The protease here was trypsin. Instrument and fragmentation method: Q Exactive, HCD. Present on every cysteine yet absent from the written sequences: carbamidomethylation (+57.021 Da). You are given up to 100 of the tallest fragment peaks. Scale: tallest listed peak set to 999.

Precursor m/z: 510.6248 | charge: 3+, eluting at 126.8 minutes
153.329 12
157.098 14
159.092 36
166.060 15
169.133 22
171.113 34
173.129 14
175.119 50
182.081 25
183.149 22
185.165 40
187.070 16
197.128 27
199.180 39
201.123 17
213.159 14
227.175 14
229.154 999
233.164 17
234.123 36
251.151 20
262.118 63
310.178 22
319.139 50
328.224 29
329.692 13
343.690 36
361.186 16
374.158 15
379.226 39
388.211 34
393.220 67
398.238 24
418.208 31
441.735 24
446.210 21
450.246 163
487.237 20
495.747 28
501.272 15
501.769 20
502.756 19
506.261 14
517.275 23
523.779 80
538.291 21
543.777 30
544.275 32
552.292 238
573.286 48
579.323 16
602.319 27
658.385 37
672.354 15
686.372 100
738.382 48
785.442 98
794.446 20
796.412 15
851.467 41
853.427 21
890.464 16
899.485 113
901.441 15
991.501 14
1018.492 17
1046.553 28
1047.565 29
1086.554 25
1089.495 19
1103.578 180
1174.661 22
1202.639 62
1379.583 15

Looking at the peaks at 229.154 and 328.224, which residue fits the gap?
Peak-to-peak difference 99.070; matches valine (V), residue mass 99.068.

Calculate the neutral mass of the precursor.
It comes to 1528.853 Da, via (m/z − 1.00728) × 3.

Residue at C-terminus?
L/I, leucine or isoleucine.

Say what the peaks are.
y2+ 229.154
b10++ 552.292
b10+ 1103.578
b8++ 450.246
b8+ 899.485
b6+ 686.372
b7+ 785.442
b9++ 523.779
b7++ 393.220
int(NF) 262.118
b11+ 1202.639
int(NFG) 319.139
b5+ 573.286
int(LV-CO) 185.165
int(NF-CO) 234.123
b6++ 343.690
b3+ 388.211
b10-NH3++ 13C 544.275
int(VNFG) 418.208
b10-NH3++ 543.777
b9+ 13C 1047.565
y3+ 328.224
b9+ 1046.553
int(VP) 197.128
b10-NH3+ 1086.554
int(ANLV) 398.238
b8-NH3++ 441.735
int(VP-CO) 169.133
b2+ 251.151
int(VNF) 361.186
int(GV) 157.098
int(LV) 213.159

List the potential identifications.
{"IHHANLVNFGVVPL": "99%"}

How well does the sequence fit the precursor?
Taking 510.6244 as the calculated m/z, the error equals +0.7 ppm.

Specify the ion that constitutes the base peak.
Ion y2+ is the peak at m/z 229.154: the last 2 residues (PL), charge 1+.

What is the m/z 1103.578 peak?
m/z 1103.578 is labelled b10+, which refers to the first 10 residues (IHHANLVNFG), charge 1+.